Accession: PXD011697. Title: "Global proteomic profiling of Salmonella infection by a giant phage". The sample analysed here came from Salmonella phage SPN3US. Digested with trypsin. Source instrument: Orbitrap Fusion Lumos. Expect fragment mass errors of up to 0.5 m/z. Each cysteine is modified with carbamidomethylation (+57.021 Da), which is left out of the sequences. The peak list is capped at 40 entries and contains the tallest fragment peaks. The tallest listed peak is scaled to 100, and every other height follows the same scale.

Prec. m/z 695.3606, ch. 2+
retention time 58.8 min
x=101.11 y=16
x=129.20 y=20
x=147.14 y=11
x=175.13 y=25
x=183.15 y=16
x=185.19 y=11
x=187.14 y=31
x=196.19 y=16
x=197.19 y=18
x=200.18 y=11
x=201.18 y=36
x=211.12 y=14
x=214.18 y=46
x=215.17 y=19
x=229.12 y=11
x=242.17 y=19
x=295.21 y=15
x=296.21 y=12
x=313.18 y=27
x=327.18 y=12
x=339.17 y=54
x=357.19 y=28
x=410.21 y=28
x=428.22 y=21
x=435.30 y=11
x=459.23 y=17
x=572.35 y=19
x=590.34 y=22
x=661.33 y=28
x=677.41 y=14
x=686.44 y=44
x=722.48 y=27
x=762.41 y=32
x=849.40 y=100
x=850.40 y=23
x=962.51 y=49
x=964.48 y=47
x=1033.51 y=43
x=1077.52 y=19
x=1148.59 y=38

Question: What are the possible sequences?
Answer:
1) EVQALSTAMANVR (prob. 99%)

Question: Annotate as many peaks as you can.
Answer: {"175.13": "y(1)+", "201.18": "a(2)+", "211.12": "b(2)-H2O+", "229.12": "b(2)+", "339.17": "b(3)-H2O+", "357.19": "b(3)+", "410.21": "b(4)-H2O+", "428.22": "b(4)+", "459.23": "y(4)+", "572.35": "y(5)-H2O+ or y(11)-H2O++", "590.34": "y(5)+", "661.33": "y(6)+", "686.44": "precursor-H2O++", "762.41": "y(7)+", "849.40": "y(8)+", "850.40": "y(8)+ isotope", "962.51": "y(9)+", "1033.51": "y(10)+"}

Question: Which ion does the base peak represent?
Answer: It is y(8)+ at m/z 849.40: the last 8 residues (STAMANVR), charge 1+.

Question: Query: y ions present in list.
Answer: y1, y4, y5, y6, y7, y8, y9 and y10.

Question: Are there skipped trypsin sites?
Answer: Count: 0.